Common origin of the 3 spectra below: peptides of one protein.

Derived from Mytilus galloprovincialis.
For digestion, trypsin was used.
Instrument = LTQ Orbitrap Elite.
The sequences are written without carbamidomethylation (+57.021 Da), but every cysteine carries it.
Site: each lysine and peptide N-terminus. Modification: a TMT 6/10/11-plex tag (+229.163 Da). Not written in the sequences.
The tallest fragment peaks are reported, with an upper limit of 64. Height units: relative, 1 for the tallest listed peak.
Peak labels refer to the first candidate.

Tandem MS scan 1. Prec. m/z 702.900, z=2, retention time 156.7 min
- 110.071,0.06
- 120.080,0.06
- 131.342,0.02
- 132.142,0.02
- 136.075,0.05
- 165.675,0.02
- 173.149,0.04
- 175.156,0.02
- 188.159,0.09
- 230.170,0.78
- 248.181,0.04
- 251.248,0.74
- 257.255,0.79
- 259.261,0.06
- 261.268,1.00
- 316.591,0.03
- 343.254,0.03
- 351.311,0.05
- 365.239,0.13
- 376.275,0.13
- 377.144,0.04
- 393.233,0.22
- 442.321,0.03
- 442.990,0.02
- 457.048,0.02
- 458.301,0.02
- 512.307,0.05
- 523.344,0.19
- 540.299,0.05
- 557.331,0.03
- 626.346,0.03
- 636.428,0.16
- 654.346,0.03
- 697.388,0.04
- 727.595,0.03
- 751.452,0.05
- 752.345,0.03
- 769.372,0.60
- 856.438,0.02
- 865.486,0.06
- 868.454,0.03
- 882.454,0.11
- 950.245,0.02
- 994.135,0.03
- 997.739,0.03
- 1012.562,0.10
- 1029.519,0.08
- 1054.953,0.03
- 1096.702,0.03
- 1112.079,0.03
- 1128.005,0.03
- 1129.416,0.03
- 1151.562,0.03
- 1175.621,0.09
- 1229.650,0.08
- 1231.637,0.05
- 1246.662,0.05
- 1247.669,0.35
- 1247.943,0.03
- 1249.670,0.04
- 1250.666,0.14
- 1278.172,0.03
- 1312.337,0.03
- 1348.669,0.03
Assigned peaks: y1 +K at 376.275 | y2 +F at 523.344 | y3 +I at 636.428 | y4 +D at 751.452 | y5 +N at 865.486 | y6 +F at 1012.562 | b1 +Y at 393.233 | b2 +F at 540.299 | b3 +N at 654.346 | b4 +D at 769.372 | b5 +I at 882.454 | b6 +F at 1029.519 | b4-NH3 at 752.345 | a1 at 365.239 | a2 at 512.307 | a3 at 626.346 | internal FND at 377.144 | immonium F at 120.080 | immonium Y at 136.075 | cleaved tag at 230.170
Best match: YFNDIFK
How sure: secure, 99%

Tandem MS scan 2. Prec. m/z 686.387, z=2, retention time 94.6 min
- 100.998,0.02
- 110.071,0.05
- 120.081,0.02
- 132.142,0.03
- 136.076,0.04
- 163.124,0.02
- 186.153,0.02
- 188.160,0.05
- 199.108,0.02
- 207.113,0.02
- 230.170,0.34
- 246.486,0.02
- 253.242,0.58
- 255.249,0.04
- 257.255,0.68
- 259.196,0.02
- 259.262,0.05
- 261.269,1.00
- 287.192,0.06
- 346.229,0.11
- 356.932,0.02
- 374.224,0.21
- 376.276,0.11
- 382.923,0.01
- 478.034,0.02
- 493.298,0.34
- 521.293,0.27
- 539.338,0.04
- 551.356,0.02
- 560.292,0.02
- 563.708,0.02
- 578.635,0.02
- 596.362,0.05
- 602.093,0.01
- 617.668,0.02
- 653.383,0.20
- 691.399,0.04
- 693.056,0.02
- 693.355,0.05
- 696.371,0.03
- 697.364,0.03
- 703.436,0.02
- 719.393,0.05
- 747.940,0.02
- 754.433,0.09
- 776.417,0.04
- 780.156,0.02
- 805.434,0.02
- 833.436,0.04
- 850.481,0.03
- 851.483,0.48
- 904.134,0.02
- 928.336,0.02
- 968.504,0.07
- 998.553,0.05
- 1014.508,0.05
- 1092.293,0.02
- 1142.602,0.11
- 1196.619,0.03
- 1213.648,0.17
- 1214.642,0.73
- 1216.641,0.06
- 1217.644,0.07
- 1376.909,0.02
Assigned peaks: y1 +K at 376.276 | y2 +Y at 539.338 | y3 +G at 596.362 | y4 +G at 653.383 | y5 +T at 754.433 | y6 +P at 851.483 | y7 +F at 998.553 | b1 +G at 287.192 | b2 +S at 374.224 | b3 +F at 521.293 | b5 +PT at 719.393 | b6 +G at 776.417 | b7 +G at 833.436 | a1 at 259.196 | a2 at 346.229 | a3 at 493.298 | a5 at 691.399 | immonium F at 120.081 | immonium Y at 136.076 | cleaved tag at 230.170
Best match: GSFPTGGYK
How sure: secure, 99%

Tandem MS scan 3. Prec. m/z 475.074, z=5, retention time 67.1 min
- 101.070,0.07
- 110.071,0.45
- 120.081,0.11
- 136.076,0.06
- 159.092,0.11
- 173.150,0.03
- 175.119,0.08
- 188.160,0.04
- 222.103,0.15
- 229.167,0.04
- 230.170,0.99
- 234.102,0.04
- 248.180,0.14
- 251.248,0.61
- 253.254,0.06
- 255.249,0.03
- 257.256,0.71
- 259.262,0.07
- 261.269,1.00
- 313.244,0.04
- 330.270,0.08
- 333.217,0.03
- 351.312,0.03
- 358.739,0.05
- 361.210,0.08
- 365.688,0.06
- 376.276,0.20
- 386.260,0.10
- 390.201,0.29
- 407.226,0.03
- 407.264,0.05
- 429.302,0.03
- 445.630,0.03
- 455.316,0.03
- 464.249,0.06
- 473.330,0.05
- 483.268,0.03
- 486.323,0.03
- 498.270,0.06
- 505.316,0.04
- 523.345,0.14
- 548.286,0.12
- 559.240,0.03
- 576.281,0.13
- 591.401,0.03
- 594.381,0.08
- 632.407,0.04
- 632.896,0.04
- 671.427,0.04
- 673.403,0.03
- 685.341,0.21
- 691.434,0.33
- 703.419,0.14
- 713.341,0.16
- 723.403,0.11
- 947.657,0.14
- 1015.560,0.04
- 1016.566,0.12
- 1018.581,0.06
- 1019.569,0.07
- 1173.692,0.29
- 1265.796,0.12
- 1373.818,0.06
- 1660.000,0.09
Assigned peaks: y1 +K at 376.276 | y2 +F at 523.345 | y3 +A at 594.381 | y4 +P at 691.434 | y8 at 1173.692 | b1 +C at 390.201 | b2 +W at 576.281 | b3 +H at 713.341 | a2 at 548.286 | a3 at 685.341 | internal PTQR at 483.268 | immonium Q at 101.070 | immonium H at 110.071 | immonium F at 120.081 | immonium W at 159.092 | cleaved tag at 230.170
Best match: CWHQKPTQRPAFK
How sure: secure, 99%

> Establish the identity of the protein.
Receptor-interacting serine/threonine-protein kinase 1 (MGAL_10B040088, A0A8B6D6Q9).

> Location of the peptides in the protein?
CWHQKPTQRPAFK (264-276), YFNDIFK (407-413), GSFPTGGYK (606-614).

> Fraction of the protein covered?
Sequence coverage is 3% (29 of 1051 residues).